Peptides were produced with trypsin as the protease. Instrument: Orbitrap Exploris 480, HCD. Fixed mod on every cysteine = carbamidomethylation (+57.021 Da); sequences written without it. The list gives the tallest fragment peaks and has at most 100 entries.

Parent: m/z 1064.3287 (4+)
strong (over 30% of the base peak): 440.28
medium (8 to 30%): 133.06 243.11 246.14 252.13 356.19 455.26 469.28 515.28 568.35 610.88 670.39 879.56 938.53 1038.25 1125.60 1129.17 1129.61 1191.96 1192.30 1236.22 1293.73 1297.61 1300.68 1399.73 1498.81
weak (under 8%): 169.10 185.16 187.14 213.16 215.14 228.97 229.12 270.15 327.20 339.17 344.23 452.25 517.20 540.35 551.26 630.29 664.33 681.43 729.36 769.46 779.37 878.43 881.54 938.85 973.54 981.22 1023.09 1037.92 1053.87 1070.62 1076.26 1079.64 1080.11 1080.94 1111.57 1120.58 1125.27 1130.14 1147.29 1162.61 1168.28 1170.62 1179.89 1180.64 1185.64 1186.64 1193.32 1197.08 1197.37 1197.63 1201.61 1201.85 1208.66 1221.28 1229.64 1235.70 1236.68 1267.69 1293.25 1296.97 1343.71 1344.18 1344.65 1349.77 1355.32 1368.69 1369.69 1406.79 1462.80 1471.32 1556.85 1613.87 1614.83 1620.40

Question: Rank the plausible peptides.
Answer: {"LVNQLLAEM(ox)DGIENLDNVVIVAATNRPDILDPALLRPGR": "secure"}

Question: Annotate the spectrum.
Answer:
185.16,a(2)
213.16,b(2)
327.20,b(3)
356.19,internal-NQL
440.28,y(8)++
455.26,b(4)
469.28,internal-NQLL
540.35,a(5)
568.35,b(5)
610.88,y(11)++
681.43,b(6)
879.56,y(8)
973.54,y(18)++
981.22,y(27)+++
1023.09,y(19)++
1037.92,y(29)+++
1038.25,y(29)+++ M+1
1070.62,y(20)-H2O++
1076.26,y(30)+++
1079.64,y(20)++
1125.27,y(31)+++
1125.60,y(31)+++ M+1
1129.17,y(21)++
1168.28,y(32)+++
1191.96,y(33)+++
1192.30,y(33)+++ M+1
1229.64,y(34)+++
1235.70,y(23)++
1293.25,y(24)++
1349.77,y(25)++
1406.79,y(26)++
1462.80,y(27)-NH3++
1471.32,y(27)++
1613.87,y(30)++

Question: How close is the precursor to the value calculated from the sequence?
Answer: Expected m/z 1064.3283; deviation +0.4 ppm.

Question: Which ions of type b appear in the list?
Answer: b2, b3, b4, b5 and b6.

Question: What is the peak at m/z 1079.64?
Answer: Peak at m/z 1079.64, assigned y(20)++: the last 20 residues (IVAATNRPDILDPALLRPGR), charge 2+.